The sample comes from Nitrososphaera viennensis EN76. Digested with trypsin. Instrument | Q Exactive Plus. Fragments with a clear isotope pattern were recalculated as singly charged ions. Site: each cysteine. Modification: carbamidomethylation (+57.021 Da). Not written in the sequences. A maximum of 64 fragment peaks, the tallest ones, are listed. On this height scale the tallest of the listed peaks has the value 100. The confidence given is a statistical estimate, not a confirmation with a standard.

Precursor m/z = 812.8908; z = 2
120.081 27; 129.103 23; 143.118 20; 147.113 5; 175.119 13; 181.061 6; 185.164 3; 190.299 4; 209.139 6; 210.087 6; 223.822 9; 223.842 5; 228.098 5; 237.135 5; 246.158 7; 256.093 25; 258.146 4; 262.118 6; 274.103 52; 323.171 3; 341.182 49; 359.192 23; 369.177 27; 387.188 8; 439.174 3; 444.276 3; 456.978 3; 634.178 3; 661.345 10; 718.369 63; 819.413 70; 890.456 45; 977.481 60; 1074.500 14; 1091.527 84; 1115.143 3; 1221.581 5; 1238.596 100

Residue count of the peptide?
16 residues long.

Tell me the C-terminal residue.
R, arginine.

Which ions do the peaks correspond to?
y1 +R (175.119); y2 +A (246.158); y6 (661.345); y7 +G (718.369); y8 +T (819.413); y9 +A (890.456); y10 +S (977.481); y11 +N (1091.527); y12 +F (1238.596); b3 +ESG (274.103); b4 +I (387.188); y11-NH3 (1074.500); b3-H2O (256.093); b4-H2O (369.177); a4 (359.192); int. SGI (258.146); int. FN (262.118); imm F (120.081)

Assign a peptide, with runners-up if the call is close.
ESGIFNSATGGNMLAR, 99%

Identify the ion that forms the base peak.
Ion y12 is the peak at m/z 1238.596: the last 12 residues (FNSATGGNMLAR), charge 1+.